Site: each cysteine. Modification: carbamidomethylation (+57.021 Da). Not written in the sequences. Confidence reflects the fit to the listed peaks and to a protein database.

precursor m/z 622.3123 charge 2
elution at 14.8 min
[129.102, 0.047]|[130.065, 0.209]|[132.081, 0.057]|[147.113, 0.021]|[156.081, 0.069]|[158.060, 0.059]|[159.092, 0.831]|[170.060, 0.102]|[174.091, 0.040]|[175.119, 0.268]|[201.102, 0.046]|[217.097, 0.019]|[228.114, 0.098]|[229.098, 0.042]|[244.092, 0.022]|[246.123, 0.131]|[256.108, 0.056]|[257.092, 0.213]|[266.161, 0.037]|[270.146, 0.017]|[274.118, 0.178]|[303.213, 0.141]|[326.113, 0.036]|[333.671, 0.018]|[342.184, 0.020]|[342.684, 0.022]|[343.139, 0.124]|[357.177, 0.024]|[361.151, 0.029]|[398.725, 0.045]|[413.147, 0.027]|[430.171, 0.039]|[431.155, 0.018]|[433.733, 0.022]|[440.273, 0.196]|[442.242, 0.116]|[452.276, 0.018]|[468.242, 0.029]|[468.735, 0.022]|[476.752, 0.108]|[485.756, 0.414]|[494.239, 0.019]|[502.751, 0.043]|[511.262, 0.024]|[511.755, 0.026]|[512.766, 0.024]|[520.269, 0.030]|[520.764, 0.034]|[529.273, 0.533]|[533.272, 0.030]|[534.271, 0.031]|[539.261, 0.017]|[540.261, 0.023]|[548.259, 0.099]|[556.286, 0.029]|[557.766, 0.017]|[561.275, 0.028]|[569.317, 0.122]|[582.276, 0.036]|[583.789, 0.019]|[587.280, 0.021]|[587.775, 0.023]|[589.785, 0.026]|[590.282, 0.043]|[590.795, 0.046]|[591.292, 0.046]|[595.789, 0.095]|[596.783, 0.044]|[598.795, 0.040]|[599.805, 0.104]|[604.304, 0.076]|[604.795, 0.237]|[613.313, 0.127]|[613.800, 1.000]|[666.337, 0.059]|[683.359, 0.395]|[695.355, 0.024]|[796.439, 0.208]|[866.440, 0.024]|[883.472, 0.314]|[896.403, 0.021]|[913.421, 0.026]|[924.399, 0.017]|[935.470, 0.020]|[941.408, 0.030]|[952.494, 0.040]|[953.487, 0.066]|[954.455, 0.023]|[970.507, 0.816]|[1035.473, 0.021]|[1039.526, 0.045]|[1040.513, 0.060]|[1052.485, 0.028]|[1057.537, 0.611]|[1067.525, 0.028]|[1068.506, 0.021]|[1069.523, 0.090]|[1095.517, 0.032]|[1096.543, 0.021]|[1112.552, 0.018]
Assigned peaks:
175.119,y(1)
303.213,y(2)
440.273,y(3)
569.317,y(4)
683.359,y(5)
342.184,y(5)++
796.439,y(6)
398.725,y(6)++
883.472,y(7)
442.242,y(7)++
970.507,y(8)
485.756,y(8)++
1057.537,y(9)
529.273,y(9)++
274.118,b(2)
361.151,b(3)
941.408,b(8)
666.337,y(5)-NH3
333.671,y(5)-NH3++
866.440,y(7)-NH3
433.733,y(7)-NH3++
952.494,y(8)-H2O
953.487,y(8)-NH3
476.752,y(8)-H2O++
1039.526,y(9)-H2O
1040.513,y(9)-NH3
520.269,y(9)-H2O++
520.764,y(9)-NH3++
256.108,b(2)-H2O
343.139,b(3)-H2O
430.171,b(4)-H2O
1052.485,b(9)-NH3
246.123,a(2)
913.421,a(8)
613.313,prec-H2O++
613.800,prec-NH3++
244.092,NE internal
266.161,HK internal
357.177,LNE internal
494.239,LNEH internal
159.092,imm(W)
Assignment: WSSSLNEHKR
P(correct): 0.99
Modified residues: none
Monoisotopic mass: 1242.6105 Da
Cleavages seen: 9 of 9
Residues whose order the peaks leave open: none

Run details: Recorded for this sample: run type: standard. The spectra were recorded with HCD fragmentation. The sample consists of synthetic peptides.